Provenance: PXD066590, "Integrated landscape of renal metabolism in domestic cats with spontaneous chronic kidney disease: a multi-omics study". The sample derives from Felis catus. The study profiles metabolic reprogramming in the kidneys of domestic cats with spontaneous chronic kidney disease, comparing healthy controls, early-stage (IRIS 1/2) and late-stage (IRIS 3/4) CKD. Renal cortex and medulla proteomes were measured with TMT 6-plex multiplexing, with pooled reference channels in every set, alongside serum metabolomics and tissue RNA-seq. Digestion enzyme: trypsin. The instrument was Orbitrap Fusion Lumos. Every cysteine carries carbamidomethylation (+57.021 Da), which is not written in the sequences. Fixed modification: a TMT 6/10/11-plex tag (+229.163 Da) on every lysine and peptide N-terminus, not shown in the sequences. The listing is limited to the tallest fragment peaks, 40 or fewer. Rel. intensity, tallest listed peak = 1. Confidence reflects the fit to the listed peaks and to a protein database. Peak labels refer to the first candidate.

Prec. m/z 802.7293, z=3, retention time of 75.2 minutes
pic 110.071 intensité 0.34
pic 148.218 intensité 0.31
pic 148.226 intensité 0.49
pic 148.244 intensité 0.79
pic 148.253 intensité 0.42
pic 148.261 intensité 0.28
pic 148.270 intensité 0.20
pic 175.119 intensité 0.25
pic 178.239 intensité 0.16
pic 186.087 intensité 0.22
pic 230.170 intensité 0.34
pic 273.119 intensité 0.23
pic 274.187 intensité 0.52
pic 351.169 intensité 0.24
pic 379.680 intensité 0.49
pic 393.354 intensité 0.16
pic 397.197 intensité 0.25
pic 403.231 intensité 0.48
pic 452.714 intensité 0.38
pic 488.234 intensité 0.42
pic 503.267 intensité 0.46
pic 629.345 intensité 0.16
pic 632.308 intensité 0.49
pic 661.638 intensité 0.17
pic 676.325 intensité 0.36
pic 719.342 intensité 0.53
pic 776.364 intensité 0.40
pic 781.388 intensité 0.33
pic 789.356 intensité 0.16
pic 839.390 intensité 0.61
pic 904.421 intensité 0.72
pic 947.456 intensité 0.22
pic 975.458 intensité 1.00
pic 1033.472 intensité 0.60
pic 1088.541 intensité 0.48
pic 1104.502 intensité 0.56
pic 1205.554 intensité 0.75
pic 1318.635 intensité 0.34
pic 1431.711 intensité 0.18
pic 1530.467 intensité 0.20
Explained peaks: 175.119 [y1]; 274.187 [y2]; 403.231 [y3]; 676.325 [y6]; 839.390 [y7]; 1033.472 [y9]; 1104.502 [y10]; 1205.554 [y11]; 1318.635 [y12]; 1431.711 [y13]; 503.267 [b3]; 632.308 [b4]; 719.342 [b5]; 776.364 [b6]; 904.421 [b7]; 975.458 [b8]; 1088.541 [b9]; 947.456 [a8]; 186.087 [internal GQ]; 273.119 [internal SGQ]; 110.071 [immonium H]; 230.170 [tag ion]
Assignment: SADESGQALLTAGHYASDEVR (prob. 99%)
Elemental formula: C98[13C]4H161N28[15N]O38
Backbone bonds with an ion: 15 of 20
Protein match: Spectrin alpha, non-erythrocytic 1 (SPTAN1, A0ABI8AFI9)
Location: 419-439
Stretches of unproven order: S1-D3, G13-H14, A16-D18